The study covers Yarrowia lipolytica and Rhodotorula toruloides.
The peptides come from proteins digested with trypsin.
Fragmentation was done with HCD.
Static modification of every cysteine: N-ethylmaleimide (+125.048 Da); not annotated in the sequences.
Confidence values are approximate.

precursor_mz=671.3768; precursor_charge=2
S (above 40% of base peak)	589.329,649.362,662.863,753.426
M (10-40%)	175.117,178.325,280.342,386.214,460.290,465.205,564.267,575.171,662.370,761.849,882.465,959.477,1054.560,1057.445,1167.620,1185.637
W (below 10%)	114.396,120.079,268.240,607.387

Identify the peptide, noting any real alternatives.
RILGTPDEATLR
Assignment confidence: high

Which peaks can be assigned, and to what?
175.117 y1, 460.290 y4, 589.329 y5, 662.370 precursor-H2O^2, 662.863 precursor-NH3^2, 753.426 b7, 882.465 b8, 959.477 y9, 1054.560 b10, 1167.620 b11, 1185.637 y11

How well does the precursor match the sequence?
The error is -1.6 ppm, given a calculated m/z of 671.3779.

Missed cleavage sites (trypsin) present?
Missed cleavage count: 1; located after R1.